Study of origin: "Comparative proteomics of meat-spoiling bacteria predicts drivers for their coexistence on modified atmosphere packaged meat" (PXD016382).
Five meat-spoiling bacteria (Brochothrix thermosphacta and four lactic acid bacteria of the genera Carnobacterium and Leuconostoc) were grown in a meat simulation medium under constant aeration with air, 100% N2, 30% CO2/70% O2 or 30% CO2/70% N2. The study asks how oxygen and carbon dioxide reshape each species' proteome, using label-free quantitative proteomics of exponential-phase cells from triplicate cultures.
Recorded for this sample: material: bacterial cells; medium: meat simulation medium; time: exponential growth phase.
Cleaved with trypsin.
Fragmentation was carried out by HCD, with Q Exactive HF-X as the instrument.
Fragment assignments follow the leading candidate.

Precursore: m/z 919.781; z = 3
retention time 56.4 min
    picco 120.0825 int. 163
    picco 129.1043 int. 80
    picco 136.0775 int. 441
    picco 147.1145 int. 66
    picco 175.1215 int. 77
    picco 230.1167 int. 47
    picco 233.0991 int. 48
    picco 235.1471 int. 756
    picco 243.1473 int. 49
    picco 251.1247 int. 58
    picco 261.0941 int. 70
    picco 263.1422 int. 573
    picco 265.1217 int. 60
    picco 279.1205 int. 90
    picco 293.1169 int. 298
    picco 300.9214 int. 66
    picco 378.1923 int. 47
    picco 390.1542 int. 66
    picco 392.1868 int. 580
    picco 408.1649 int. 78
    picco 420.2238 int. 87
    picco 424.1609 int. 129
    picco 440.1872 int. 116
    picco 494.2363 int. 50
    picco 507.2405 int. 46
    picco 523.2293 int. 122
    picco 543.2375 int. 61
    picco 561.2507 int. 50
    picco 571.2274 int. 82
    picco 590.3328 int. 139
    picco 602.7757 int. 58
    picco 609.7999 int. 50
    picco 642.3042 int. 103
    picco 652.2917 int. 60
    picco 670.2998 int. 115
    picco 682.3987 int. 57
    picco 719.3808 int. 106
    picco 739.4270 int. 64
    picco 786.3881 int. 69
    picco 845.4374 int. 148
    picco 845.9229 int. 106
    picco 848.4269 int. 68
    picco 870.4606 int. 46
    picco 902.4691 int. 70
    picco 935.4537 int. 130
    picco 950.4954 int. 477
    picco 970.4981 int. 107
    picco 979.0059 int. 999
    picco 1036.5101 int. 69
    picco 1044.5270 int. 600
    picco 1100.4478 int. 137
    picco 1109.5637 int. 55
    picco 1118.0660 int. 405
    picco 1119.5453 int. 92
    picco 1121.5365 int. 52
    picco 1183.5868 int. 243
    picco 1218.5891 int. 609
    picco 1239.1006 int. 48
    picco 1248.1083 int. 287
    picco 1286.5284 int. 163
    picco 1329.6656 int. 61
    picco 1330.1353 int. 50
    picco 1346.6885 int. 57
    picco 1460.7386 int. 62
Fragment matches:
175.1215	y(1)
420.2238	y(4)
590.3328	y(6)
719.3808	y(7)
848.4269	y(8)
935.4537	y(9)
1121.5365	y(10)
1218.5891	y(11)
609.7999	y(11)²⁺
1346.6885	y(12)
1460.7386	y(13)
950.4954	y(17)²⁺
979.0059	y(18)²⁺
1044.5270	y(19)²⁺
1118.0660	y(20)²⁺
1183.5868	y(21)²⁺
1248.1083	y(22)²⁺
263.1422	b(2)
392.1868	b(3)
523.2293	b(4)
670.2998	b(5)
1329.6656	y(12)-NH3
786.3881	y(14)-NH3²⁺
970.4981	y(18)-NH3²⁺
1239.1006	y(22)-H2O²⁺
652.2917	b(5)-H2O
235.1471	a(2)
642.3042	a(5)
230.1167	TQ internal
233.0991	EM-CO internal
243.1473	NK internal
251.1247	MF-CO internal
261.0941	EM internal
265.1217	YE-CO internal
279.1205	MF internal
293.1169	YE internal
390.1542	EMF-H2O internal
408.1649	EMF internal
424.1609	YEM internal
571.2274	YEMF internal
682.3987	PLTQNK internal
120.0825	imm F
136.0775	imm Y
Candidates, best first: {"VYEMFMGPLTQNKPWSEEGITGSR": "99%"}
Formula: C122H185N31O38S2
Calculated monoisotopic mass: 2756.2938 Da
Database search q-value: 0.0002
Observed mass: 2756.321 Da